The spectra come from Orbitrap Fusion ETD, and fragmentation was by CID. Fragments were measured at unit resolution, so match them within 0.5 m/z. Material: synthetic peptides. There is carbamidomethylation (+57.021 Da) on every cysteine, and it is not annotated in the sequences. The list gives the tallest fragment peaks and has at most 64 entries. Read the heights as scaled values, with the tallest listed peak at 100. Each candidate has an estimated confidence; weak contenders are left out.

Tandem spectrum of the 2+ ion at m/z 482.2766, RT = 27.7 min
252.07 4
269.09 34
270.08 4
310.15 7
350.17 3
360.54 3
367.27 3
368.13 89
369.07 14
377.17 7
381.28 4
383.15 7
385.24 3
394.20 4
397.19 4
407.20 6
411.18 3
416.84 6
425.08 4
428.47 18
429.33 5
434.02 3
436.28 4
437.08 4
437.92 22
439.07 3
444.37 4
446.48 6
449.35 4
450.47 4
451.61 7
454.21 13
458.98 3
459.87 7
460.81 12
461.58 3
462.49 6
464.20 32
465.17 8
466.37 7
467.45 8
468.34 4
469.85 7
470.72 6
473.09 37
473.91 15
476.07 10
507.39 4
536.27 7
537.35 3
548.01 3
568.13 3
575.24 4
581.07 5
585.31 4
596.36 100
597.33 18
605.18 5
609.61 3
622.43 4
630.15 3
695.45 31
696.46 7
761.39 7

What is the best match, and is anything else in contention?
1) MHVPAPKLA: secure

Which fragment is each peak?
596.36 y6
368.13 b3
473.09 precursor-H2O(2+)
269.09 b2
695.45 y7
437.92 b8(2+)
597.33 y6 isotope
428.47 y4
369.07 b3 isotope
761.39 b7
696.46 y7 isotope
536.27 b5
429.33 y4 isotope
350.17 b3-H2O
537.35 b5 isotope

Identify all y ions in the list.
y4, y6 and y7.